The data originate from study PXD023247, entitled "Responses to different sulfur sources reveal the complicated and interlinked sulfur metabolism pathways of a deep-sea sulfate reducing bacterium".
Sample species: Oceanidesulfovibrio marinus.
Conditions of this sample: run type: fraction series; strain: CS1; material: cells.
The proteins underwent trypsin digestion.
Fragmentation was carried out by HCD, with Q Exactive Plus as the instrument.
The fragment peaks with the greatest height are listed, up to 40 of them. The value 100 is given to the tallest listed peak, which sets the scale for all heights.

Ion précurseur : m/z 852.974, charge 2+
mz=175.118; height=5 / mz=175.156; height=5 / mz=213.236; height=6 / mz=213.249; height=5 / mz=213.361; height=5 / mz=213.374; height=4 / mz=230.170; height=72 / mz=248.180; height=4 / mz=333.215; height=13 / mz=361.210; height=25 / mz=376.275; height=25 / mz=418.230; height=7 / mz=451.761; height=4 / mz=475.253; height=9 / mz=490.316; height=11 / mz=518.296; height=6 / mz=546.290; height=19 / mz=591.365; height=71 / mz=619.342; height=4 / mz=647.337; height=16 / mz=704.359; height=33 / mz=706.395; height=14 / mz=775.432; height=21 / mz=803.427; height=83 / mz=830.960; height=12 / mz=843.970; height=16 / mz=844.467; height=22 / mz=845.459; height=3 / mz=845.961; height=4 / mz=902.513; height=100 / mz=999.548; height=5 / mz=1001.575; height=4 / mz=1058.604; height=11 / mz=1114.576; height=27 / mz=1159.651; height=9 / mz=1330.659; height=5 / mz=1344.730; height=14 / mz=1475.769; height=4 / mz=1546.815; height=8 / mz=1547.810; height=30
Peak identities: 376.275 y1 +K[+229.1629], 490.316 y2 +N, 591.365 y3 +T, 706.395 y4 +D, 902.513 y6 +PV, 451.761 y6^2, 1001.575 y7 +V, 1058.604 y8 +G, 1159.651 y9 +T, 1344.730 y12 +GGA, 361.210 b1 +[+229.1629]-M, 418.230 b2 +G, 475.253 b3 +G, 546.290 b4 +A, 647.337 b5 +T, 704.359 b6 +G, 803.427 b7 +V, 999.548 b9 +PV, 1114.576 b10 +D, 333.215 a1, 518.296 a4, 619.342 a5, 775.432 a7, 843.970 parent-H2O^2, 230.170 intact tag, 844.467 parent-H2O^2 M+1
Peptide candidates:
* [+229.1629]-MGGATGVPVDTNK[+229.1629] (prob. 99%)
Mods: a TMT 6/10/11-plex tag on the N-terminus and a TMT 6/10/11-plex tag on K13; Elemental formula: C67[13C]8H127N17[15N]2O23S; Theoretical neutral mass: 1703.9282 Da; Matched intensity: 86%; Precursor neutral mass: 1703.933 Da; Specificity: one end was not made by the enzyme; Residues the ladder does not order: P8-V9